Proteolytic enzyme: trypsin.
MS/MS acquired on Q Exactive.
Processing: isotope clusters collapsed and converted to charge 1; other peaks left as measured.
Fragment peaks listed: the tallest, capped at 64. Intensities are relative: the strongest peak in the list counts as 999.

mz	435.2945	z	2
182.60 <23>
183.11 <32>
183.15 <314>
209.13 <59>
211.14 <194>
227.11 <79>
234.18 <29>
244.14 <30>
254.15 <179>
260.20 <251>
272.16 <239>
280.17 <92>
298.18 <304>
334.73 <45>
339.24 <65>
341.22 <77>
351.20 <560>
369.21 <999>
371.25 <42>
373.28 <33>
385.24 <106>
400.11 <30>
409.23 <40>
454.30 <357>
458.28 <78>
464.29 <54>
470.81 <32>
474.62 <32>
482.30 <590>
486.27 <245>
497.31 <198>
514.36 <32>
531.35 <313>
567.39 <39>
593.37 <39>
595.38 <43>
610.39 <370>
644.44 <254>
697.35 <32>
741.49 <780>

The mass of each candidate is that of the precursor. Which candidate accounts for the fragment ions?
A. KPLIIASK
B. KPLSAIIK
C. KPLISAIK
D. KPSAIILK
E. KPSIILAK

Option B, KPLSAIIK. b and y ions with a match: 5 for A, 9 for B, 7 for C, 7 for D and 3 for E.

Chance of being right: 0.99
Fragment annotation: int. PLSA (369.21), y7 (741.49), int. PLSAI (482.30), b6 (610.39), y5 (531.35), int. PLS (298.18), y6 (644.44), y2 (260.20), int. LSA (272.16), b5 (497.31), int. LSA-H2O (254.15), int. LSAI (385.24), int. PLS-H2O (280.17), b3 (339.24), b2-NH3 (209.13), y7(2+) (371.25), b6-NH3 (593.37), y3 (373.28)